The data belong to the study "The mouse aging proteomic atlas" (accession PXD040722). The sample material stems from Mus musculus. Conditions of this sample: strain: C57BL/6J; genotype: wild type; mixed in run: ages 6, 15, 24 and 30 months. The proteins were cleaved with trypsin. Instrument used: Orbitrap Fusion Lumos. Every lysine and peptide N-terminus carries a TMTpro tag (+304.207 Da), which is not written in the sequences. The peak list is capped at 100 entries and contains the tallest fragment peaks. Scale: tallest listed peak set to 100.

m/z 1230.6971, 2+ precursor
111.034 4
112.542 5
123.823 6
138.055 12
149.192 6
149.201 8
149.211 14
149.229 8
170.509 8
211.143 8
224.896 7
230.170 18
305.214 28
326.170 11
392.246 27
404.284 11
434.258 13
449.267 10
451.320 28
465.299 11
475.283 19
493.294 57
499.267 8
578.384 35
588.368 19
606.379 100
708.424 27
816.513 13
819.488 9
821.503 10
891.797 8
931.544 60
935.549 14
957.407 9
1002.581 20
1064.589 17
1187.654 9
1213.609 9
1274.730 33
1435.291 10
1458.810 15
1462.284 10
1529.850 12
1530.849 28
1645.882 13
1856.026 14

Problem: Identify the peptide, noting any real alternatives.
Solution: STLPIDAPSPLENLEQK (0.99)

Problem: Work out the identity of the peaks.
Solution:
* 451.32 = y1
* 708.42 = y3
* 821.50 = y4
* 935.55 = y5
* 1064.59 = y6
* 1274.73 = y8
* 1458.81 = y10
* 1529.85 = y11
* 392.25 = b1
* 493.29 = b2
* 606.38 = b3
* 816.51 = b5
* 931.54 = b6
* 1002.58 = b7
* 475.28 = b2-H2O
* 588.37 = b3-H2O
* 465.30 = a2
* 578.38 = a3
* 211.14 = int. LP
* 326.17 = int. PID
* 305.21 = intact tag